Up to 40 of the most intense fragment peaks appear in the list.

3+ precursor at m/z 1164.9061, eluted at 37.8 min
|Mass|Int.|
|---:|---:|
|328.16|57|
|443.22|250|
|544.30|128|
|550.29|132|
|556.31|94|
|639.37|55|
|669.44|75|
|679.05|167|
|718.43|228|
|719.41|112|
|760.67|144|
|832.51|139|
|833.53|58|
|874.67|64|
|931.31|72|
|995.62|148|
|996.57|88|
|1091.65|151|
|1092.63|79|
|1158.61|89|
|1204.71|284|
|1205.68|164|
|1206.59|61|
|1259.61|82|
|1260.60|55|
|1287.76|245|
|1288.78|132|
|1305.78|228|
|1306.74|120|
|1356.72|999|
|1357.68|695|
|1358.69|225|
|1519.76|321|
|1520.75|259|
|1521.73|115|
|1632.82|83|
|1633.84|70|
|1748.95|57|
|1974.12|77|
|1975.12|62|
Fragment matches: y4 at 550.29, b5 at 556.31, b6 at 669.44, y11^2 at 679.05, y6 at 718.43, y6 M+1 at 719.41, y12^2 at 760.67, y7 at 832.51, y7 M+1 at 833.53, b16^2 at 874.67, y8 at 995.62, y8 M+1 at 996.57, b10 at 1091.65, b10 M+1 at 1092.63, y9 at 1158.61, b11 at 1204.71, b11 M+1 at 1205.68, y10 at 1259.61, y10 M+1 at 1260.60, b12-H2O at 1287.76, b12 at 1305.78, b12 M+1 at 1306.74, y11 at 1356.72, y11 M+1 at 1357.68, y12 at 1519.76, b18 at 1974.12, b18 M+1 at 1975.12
Leading candidate: VEQQALEHGVITPETDLLYPTYYNPAPYDR (prob. 99%)
Chemical formula: C159H234N38O51 | Theoretical neutral mass: 3491.6885 Da | Matched intensity: 77% | Bonds covered: 14 of 29 | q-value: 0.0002 | Measured neutral mass: 3491.696 Da

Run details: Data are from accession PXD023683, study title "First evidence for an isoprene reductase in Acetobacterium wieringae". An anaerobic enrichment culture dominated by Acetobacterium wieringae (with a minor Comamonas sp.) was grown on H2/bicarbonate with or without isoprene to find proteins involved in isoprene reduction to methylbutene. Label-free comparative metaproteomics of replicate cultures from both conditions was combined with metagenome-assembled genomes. The sample: organism: enrichment culture (Acetobacterium wieringae and Comamonas sp.); material: cells; medium: H2/bicarbonate minimal medium; treatment: no isoprene; time: 10 days. Digestion protease: trypsin. Spectra were acquired by HCD fragmentation; the instrument was Orbitrap Fusion Lumos. MS2 resolution: low (0.5 m/z tolerance).